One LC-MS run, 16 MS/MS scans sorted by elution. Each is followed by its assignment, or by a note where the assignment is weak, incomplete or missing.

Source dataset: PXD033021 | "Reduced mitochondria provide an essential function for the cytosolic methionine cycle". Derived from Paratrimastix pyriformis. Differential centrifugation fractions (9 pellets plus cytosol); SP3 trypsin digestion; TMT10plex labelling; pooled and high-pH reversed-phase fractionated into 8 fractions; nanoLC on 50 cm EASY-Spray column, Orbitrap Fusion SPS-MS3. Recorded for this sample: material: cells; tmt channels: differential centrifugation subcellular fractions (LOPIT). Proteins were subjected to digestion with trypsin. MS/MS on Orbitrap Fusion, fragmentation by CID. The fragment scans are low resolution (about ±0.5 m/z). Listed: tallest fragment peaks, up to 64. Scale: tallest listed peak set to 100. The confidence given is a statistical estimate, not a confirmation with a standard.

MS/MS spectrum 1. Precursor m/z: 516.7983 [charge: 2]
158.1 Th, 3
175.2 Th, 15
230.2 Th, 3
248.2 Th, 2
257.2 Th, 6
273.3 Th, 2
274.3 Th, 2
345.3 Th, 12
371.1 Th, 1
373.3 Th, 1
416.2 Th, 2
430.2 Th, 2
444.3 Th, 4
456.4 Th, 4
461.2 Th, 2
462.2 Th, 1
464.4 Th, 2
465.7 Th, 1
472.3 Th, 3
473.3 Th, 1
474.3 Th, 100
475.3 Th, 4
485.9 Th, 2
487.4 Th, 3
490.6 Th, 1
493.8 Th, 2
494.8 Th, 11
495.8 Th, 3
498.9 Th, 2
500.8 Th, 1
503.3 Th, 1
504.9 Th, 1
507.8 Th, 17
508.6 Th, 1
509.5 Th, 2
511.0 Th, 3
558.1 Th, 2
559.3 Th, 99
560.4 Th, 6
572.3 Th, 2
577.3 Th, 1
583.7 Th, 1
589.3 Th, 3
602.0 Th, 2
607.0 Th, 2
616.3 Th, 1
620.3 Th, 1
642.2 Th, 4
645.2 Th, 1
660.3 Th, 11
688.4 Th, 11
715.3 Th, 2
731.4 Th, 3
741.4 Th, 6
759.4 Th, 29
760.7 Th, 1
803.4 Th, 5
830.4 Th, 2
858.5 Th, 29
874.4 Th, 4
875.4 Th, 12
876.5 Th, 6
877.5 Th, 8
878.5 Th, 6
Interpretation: (tmt)-DVDTVVR
P(correct): 95%
Alternatives: none close
Precursor mass error: +0.6 ppm
Protein match: Sperm-associated antigen 6 (PAPYR_1428, A0ABQ8USW8)
Position in protein: 261-267
Peaks accounted for: 175.2 y(1) +R; 474.3 y(4) +TVV; 589.3 y(5) +D; 688.4 y(6) +V; 345.3 b(1) +(tmt)-D; 444.3 b(2) +V; 559.3 b(3) +D; 660.3 b(4) +T; 759.4 b(5) +V; 858.5 b(6) +V; 158.1 y(1)-NH3; 257.2 y(2)-NH3; 456.4 y(4)-H2O; 741.4 b(5)-H2O; 416.2 a(2); 507.8 precursor-H2O(2+); 475.3 y(4) 13C; 560.4 b(3) 13C

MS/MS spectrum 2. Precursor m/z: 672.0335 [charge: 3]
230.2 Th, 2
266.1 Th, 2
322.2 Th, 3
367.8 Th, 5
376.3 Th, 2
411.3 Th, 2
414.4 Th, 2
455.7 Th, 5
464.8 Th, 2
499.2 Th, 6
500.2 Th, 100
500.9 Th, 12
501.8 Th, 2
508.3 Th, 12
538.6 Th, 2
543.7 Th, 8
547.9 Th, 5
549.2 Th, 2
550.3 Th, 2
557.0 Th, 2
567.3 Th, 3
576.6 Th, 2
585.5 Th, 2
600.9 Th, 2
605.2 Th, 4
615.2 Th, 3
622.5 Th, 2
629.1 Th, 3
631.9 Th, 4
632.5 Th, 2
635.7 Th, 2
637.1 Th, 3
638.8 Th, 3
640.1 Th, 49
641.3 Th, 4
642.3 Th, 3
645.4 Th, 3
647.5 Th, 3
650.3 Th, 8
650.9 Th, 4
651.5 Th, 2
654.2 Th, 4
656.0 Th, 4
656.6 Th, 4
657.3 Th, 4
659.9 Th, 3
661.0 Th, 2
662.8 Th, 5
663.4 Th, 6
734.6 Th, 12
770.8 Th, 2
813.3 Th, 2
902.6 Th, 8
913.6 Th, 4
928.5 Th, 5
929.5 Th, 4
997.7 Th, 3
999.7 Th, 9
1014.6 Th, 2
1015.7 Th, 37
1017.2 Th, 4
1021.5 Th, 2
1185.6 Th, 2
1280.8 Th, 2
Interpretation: (tmt)-TASPPSSASPPAPSSSK(tmt)
P(correct): 98%
Alternatives: none close
Precursor mass error: +0.1 ppm
Protein match: Nascent polypeptide-associated complex subunit alpha, muscle-specific form-like (PAPYR_319, A0ABQ8UY79)
Position in protein: 95-111
Peaks accounted for: 550.3 y(3) +SSK(tmt); 734.6 y(5) +PS; 367.8 y(5)(2+); 902.6 y(7) +PA; 999.7 y(8) +P; 500.2 y(8)(2+); 928.5 b(8); 1015.7 b(9) +S; 508.3 b(9)(2+); 1280.8 b(12) +PPA; 997.7 b(9)-H2O; 547.9 b(10)-H2O(2+)

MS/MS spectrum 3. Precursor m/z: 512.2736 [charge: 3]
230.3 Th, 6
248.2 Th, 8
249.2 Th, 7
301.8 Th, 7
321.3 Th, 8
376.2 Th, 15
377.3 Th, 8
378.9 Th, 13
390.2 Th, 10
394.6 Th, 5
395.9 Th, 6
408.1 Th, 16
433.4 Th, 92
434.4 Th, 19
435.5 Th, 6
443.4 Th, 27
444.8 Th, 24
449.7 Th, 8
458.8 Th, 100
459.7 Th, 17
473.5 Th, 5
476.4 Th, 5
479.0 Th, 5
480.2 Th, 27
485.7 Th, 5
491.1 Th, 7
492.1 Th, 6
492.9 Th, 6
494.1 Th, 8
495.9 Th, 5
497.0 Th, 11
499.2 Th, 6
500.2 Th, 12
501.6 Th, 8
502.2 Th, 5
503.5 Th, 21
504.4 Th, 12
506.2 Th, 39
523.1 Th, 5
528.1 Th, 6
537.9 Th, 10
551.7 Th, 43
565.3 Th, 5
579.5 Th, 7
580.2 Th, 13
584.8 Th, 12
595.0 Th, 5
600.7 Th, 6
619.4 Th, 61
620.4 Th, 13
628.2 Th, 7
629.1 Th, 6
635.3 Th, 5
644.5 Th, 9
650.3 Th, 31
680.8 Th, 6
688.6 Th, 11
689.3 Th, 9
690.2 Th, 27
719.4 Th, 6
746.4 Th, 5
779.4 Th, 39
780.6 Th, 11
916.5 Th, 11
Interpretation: (tmt)-FSGEEHWGK(tmt)
P(correct): 95%
Alternatives: none close
Precursor mass error: +0.5 ppm
Protein match: non-specific serine/threonine protein kinase (PAPYR_1119, A0ABQ8UTM3)
Position in protein: 726-734
Peaks accounted for: 376.2 y(1) +K(tmt); 433.4 y(2) +G; 619.4 y(3) +W; 378.9 y(4)(2+) +H; 443.4 y(5)(2+) +E; 650.3 b(4); 779.4 b(5) +E; 390.2 b(5)(2+); 916.5 b(6) +H; 458.8 b(6)(2+); 551.7 b(7)(2+) +W; 449.7 b(6)-H2O(2+); 580.2 b(8)(2+) or y(8)(2+); 506.2 precursor-H2O(3+); 434.4 y(2) 13C; 620.4 y(3) 13C; 780.6 b(5) 13C

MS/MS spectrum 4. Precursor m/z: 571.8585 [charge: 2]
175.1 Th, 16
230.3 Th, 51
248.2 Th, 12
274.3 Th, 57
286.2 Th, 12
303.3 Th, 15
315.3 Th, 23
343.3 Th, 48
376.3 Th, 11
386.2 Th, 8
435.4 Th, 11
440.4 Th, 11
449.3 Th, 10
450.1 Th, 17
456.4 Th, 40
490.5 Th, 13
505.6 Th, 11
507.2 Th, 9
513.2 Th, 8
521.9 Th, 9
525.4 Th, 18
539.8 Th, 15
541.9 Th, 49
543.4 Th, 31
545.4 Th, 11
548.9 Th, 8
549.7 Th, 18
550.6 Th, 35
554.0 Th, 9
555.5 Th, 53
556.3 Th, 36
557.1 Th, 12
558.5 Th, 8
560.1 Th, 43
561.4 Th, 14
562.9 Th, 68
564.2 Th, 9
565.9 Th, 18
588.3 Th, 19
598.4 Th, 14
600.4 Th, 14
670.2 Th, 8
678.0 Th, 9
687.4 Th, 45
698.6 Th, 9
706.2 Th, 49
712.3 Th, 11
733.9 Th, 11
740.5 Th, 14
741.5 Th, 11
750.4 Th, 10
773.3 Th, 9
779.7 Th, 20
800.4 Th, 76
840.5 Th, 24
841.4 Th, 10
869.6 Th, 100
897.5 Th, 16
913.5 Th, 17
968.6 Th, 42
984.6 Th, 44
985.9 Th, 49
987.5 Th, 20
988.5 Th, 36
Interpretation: (tmt)-LLSPTVGAR
P(correct): 95%
Alternatives: none close
Precursor mass error: +0.2 ppm
Protein match: Peptidyl-Asp metallopeptidase (PAPYR_9200, A0ABQ8U8Y9)
Position in protein: 646-654
Peaks accounted for: 175.1 y(1) +R; 303.3 y(3) +GA; 600.4 y(6) +PTV; 687.4 y(7) +S; 800.4 y(8) +L; 343.3 b(1) +(tmt)-L; 456.4 b(2) +L; 543.4 b(3) +S; 840.5 b(6) +PTV; 897.5 b(7) +G; 968.6 b(8) +A; 525.4 b(3)-H2O; 315.3 a(1); 562.9 precursor-H2O(2+); 841.4 b(6) 13C

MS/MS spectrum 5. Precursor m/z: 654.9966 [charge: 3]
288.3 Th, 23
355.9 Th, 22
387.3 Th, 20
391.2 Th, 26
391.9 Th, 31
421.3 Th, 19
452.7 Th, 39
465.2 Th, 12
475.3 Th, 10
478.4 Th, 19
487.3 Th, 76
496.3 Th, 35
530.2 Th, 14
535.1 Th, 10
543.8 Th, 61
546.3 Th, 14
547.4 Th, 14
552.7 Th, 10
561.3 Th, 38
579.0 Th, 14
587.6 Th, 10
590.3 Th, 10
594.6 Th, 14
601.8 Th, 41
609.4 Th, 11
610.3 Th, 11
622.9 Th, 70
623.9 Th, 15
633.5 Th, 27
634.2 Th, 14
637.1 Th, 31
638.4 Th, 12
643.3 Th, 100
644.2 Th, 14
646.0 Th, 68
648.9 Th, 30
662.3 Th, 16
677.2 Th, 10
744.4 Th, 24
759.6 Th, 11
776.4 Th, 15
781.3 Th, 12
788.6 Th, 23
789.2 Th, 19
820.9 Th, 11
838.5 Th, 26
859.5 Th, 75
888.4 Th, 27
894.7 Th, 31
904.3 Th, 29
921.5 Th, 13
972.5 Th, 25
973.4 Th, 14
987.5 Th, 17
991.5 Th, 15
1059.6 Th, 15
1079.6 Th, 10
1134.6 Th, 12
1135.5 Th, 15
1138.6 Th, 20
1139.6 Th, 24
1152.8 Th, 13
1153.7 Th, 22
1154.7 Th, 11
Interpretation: (tmt)-EAMTNQSLDNNEVLR
P(correct): 99%
Alternatives: none close
Precursor mass error: +0.0 ppm
Protein match: Pre-mRNA-splicing factor cwc2 (PAPYR_5038, A0ABQ8UKN5)
Position in protein: 181-195
Peaks accounted for: 288.3 y(2) +LR; 387.3 y(3) +V; 744.4 y(6) +NNE; 859.5 y(7) +D; 972.5 y(8) +L; 1059.6 y(9) +S; 530.2 y(9)(2+); 594.6 y(10)(2+) +Q; 561.3 b(3) +(tmt)-EAM; 662.3 b(4) +T; 776.4 b(5) +N; 452.7 b(6)(2+) +Q; 991.5 b(7) +S; 496.3 b(7)(2+); 838.5 b(13)(2+); 894.7 b(14)(2+) +L; 543.8 b(8)-H2O(2+); 973.4 y(8) 13C

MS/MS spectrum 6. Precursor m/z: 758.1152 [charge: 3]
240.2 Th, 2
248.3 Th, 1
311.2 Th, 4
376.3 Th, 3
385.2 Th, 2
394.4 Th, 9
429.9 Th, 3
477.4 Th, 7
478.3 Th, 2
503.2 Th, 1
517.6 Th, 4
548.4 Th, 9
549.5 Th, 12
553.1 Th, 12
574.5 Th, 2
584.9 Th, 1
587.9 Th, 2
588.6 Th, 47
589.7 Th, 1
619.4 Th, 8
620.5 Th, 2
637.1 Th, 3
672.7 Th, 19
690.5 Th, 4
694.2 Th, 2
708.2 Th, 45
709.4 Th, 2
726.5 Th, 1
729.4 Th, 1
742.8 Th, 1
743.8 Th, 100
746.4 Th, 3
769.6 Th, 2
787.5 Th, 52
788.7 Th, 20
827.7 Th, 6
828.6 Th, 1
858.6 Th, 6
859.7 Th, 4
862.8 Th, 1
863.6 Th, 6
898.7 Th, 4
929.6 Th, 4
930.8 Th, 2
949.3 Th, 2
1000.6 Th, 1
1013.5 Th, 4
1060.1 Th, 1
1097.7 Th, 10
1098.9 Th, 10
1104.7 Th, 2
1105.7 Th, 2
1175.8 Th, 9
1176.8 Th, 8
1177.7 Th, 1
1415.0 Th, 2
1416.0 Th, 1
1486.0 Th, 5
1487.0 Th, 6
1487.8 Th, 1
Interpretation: no peptide assigned

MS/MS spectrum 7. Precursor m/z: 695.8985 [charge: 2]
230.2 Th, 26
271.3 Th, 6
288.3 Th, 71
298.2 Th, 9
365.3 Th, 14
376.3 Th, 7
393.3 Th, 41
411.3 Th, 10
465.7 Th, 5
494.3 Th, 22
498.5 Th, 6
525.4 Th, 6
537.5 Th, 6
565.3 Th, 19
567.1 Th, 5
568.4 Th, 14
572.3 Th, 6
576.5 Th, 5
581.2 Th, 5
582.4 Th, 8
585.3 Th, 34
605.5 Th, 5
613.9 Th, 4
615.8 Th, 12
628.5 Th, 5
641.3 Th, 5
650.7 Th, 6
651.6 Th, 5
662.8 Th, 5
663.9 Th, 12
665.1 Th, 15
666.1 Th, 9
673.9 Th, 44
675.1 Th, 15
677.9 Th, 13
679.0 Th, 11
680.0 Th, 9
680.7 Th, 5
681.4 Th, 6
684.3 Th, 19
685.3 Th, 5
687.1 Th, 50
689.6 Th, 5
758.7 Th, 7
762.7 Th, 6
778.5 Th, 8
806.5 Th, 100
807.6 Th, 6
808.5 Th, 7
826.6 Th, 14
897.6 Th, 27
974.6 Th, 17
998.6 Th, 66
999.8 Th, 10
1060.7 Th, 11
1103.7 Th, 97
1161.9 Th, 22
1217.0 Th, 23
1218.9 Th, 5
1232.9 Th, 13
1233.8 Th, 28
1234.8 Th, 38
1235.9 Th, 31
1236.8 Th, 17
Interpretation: (tmt)-YTAQLPAELR
P(correct): 95%
Alternatives: none close
Precursor mass error: +0.4 ppm
Protein match: Uncharacterized protein (PAPYR_129, A0ABQ8V1F9)
Position in protein: 398-407
Peaks accounted for: 288.3 y(2) +LR; 585.3 y(5) +PAE; 826.6 y(7) +QL; 897.6 y(8) +A; 998.6 y(9) +T; 393.3 b(1) +(tmt)-Y; 494.3 b(2) +T; 565.3 b(3) +A; 806.5 b(5) +QL; 974.6 b(7) +PA; 1103.7 b(8) +E; 271.3 y(2)-NH3; 568.4 y(5)-NH3; 680.7 y(6)-H2O; 681.4 y(6)-NH3; 808.5 y(7)-H2O; 365.3 a(1); 537.5 a(3); 687.1 precursor-H2O(2+); 807.6 b(5) 13C; 999.8 y(9) 13C

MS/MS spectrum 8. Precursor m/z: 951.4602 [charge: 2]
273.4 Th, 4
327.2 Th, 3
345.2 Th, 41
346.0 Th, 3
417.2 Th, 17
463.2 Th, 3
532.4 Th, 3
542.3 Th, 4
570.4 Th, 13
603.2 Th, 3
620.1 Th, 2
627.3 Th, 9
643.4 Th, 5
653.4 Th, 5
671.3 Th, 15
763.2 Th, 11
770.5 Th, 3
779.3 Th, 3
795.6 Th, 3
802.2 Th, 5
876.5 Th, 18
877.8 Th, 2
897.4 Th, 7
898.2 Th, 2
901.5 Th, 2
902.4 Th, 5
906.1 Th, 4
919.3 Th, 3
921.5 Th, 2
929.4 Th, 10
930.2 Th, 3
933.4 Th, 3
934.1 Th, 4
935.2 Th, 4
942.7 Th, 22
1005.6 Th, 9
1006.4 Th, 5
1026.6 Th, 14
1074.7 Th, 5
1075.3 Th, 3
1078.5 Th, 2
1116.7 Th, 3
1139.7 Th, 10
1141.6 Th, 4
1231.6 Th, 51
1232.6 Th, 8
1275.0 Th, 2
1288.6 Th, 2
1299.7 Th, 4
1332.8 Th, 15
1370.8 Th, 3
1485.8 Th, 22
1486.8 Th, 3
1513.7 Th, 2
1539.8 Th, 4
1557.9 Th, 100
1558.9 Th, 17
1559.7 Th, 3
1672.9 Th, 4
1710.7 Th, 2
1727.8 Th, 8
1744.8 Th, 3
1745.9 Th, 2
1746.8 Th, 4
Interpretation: not identified

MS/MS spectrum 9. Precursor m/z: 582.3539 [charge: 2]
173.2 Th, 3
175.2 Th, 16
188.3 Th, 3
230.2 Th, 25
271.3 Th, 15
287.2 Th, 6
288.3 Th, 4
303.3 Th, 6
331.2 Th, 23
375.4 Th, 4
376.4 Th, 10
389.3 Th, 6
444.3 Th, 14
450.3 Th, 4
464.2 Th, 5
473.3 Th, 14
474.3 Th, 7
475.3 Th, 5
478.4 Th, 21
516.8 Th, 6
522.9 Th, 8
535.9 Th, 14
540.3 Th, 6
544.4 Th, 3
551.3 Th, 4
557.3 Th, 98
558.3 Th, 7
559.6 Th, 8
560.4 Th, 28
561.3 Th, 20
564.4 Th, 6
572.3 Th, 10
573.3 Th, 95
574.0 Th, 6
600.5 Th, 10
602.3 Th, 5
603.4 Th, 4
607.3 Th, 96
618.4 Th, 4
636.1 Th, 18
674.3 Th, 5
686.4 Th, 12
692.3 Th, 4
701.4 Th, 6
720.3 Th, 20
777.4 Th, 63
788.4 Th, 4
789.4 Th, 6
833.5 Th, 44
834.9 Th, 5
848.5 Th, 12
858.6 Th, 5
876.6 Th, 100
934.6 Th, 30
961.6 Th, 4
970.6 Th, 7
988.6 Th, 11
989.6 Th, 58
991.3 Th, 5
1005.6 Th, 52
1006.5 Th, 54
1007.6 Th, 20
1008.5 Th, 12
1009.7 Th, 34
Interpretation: (tmt)-TFELGVLR
P(correct): 98%
Alternatives: none close
Precursor mass error: +1.7 ppm
Protein match: DUF214 family protein (PAPYR_256, A0ABQ8UV89)
Position in protein: 436-443
Peaks accounted for: 175.2 y(1) +R; 444.3 y(4) +GVL; 557.3 y(5) +L; 686.4 y(6) +E; 833.5 y(7) +F; 331.2 b(1) +(tmt)-T; 478.4 b(2) +F; 607.3 b(3) +E; 720.3 b(4) +L; 777.4 b(5) +G; 876.6 b(6) +V; 989.6 b(7) +L; 271.3 y(2)-NH3; 858.6 b(6)-H2O; 303.3 a(1); 450.3 a(2); 848.5 a(6); 961.6 a(7); 573.3 precursor-H2O(2+); 558.3 y(5) 13C

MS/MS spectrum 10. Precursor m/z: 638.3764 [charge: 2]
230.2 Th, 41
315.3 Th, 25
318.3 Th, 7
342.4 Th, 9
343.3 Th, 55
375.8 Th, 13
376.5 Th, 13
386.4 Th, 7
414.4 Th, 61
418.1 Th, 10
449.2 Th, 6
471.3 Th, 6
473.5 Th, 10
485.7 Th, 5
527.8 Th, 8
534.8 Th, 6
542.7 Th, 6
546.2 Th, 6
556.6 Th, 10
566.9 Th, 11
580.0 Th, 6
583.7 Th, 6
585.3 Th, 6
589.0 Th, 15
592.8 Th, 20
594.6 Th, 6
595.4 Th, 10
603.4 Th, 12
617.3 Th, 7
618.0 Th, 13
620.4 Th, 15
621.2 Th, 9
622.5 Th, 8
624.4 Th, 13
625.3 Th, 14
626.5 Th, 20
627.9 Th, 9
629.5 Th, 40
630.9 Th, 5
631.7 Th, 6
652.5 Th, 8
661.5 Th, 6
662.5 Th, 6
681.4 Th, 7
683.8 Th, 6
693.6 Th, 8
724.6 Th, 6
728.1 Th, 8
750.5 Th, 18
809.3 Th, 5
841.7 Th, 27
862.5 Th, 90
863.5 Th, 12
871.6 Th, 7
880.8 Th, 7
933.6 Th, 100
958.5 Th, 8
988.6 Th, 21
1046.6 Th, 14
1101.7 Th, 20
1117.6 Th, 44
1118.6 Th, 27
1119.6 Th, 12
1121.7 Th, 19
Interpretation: (tmt)-IAPLGC(cam)FLR
P(correct): 95%
Alternatives: none close
Precursor mass error: +0.8 ppm
Protein match: 1-alkyl-2-acetylglycerophosphocholine esterase (PAPYR_4574, A0ABQ8UPR0)
Position in protein: 635-643
Peaks accounted for: 595.4 y(4); 652.5 y(5) +G; 862.5 y(7) +PL; 933.6 y(8) +A; 343.3 b(1) +(tmt)-I; 414.4 b(2) +A; 624.4 b(4) +PL; 681.4 b(5) +G; 841.7 b(6) +C(cam); 988.6 b(7) +F; 1101.7 b(8) +L; 315.3 a(1); 386.4 a(2); 629.5 precursor-H2O(2+); 863.5 y(7) 13C

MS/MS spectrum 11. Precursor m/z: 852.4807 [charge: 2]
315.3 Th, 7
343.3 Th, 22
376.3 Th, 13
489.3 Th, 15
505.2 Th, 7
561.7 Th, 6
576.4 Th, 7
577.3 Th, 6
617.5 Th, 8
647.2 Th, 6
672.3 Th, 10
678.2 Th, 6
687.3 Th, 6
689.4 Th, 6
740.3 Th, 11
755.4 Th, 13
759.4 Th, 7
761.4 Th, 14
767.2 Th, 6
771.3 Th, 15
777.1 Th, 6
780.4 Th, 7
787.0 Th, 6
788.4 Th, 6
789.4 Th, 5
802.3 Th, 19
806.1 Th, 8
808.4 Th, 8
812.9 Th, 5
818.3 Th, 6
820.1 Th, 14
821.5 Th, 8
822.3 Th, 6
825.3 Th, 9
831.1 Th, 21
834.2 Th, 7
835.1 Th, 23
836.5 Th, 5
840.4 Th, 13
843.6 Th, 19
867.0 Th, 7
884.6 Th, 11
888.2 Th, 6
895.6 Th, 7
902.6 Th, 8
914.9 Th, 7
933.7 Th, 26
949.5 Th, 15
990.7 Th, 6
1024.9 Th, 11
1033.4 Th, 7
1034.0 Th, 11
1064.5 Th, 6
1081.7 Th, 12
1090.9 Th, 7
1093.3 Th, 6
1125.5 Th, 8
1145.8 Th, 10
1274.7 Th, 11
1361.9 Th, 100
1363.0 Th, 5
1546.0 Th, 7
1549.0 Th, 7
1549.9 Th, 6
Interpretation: (tmt)-IPSLDEQLTVFGR
P(correct): 70%
Alternatives: none close
Peaks accounted for: 949.5 y(8); 1064.5 y(9) +D; 1361.9 y(12) +PSL; 343.3 b(1) +(tmt)-I; 755.4 b(5); 884.6 b(6) +E; 1125.5 b(8) +QL; 315.3 a(1); 843.6 precursor-H2O(2+); 1363.0 y(12) 13C

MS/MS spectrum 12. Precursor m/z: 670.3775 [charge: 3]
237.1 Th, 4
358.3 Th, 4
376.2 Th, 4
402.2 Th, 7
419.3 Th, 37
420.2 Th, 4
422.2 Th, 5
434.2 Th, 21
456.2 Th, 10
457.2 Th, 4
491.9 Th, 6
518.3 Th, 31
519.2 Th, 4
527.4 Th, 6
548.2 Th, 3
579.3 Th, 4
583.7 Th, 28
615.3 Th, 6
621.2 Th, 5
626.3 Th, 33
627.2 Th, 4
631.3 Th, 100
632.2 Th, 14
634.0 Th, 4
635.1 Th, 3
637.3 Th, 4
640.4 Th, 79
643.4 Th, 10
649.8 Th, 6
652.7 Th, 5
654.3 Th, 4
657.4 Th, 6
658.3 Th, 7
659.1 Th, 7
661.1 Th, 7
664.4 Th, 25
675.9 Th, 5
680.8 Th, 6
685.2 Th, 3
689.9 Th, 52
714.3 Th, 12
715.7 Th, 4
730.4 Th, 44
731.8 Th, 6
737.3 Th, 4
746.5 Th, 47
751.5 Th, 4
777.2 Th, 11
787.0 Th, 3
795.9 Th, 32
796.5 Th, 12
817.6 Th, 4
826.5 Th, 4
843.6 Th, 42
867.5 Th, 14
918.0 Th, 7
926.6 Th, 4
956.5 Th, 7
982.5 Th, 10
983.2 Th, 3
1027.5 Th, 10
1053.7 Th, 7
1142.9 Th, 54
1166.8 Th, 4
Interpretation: no reliable match

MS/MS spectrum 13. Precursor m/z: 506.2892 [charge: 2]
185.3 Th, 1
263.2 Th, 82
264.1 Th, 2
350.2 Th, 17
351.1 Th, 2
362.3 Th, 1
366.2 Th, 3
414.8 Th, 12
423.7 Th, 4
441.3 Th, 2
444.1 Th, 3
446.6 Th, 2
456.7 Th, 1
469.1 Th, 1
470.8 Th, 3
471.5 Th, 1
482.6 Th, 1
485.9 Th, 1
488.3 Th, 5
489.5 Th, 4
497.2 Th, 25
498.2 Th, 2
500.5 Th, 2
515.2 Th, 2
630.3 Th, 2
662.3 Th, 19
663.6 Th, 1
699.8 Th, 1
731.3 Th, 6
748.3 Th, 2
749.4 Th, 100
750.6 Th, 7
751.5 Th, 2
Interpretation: no confident match

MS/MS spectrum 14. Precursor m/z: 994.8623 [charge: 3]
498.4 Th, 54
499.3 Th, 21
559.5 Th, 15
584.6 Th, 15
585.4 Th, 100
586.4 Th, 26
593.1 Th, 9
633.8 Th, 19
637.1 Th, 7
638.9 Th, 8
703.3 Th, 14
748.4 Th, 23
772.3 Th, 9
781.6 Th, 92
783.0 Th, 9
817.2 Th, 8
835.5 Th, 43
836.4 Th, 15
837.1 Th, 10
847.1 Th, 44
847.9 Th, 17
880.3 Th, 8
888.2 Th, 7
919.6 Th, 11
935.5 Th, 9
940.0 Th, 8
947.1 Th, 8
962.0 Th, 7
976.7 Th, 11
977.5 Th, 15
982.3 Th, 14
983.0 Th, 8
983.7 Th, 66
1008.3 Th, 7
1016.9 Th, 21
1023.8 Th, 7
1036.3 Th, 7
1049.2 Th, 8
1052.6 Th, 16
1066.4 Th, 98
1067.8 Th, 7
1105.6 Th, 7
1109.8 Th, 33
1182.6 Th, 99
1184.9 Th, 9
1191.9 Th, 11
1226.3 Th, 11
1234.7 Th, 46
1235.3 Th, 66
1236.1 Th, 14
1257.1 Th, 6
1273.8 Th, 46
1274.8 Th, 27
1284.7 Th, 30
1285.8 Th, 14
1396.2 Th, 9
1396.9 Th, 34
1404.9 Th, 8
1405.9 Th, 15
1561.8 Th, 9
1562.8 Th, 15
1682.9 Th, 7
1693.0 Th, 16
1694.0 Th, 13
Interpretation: unassigned

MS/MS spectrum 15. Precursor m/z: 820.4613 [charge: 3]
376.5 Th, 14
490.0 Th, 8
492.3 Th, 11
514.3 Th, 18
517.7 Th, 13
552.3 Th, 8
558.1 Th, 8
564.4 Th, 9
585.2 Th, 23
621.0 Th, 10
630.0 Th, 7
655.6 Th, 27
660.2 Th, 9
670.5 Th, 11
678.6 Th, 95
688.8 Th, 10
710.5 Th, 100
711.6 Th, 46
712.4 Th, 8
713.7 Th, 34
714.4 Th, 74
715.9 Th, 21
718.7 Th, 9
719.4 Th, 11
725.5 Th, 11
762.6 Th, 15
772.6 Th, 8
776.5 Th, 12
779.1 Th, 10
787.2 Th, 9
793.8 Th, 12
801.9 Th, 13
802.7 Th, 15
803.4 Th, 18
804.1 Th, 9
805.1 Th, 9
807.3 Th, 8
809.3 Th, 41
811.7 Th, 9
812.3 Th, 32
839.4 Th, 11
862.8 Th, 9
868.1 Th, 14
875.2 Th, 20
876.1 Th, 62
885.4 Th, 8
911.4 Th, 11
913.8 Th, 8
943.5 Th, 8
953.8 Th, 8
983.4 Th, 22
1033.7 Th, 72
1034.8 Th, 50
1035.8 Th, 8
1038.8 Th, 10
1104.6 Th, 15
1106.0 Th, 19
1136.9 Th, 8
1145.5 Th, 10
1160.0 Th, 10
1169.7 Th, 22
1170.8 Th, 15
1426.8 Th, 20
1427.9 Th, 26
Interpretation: (tmt)-TGVAEGPAAWWAPLLPVPLER
P(correct): 90%
Alternatives: none close
Precursor mass error: +1.8 ppm
Protein match: YTH domain-containing protein (PAPYR_9776, A0ABQ8UBP3)
Position in protein: 560-580
Peaks accounted for: 514.3 y(4); 710.5 y(6) +PV; 1033.7 y(9) +PLL; 1169.7 b(10); 585.2 b(10)(2+); 678.6 b(11)(2+) +W; 1426.8 b(12) +A; 713.7 b(12)(2+); 762.6 b(13)(2+) +P; 711.6 y(6) 13C; 1034.8 y(9) 13C; 1170.8 b(10) 13C

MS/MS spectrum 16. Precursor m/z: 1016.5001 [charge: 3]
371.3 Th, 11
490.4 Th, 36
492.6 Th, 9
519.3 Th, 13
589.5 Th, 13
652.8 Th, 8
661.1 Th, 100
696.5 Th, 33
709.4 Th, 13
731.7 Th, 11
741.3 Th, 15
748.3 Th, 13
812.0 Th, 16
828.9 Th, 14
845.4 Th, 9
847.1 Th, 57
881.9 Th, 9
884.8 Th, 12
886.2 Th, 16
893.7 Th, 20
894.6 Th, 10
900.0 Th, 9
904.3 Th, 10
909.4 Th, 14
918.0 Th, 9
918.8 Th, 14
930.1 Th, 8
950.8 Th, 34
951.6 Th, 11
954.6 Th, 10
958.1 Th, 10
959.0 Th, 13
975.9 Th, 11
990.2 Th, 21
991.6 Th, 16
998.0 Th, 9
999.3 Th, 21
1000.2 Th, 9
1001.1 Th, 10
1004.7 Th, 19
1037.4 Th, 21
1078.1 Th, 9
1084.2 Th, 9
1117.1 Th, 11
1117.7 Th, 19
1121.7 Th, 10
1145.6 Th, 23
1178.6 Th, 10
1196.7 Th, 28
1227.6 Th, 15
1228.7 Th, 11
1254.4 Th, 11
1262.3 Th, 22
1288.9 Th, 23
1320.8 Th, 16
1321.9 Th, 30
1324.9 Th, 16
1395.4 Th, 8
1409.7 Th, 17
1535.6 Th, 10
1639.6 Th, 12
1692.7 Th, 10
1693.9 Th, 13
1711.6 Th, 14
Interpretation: unidentified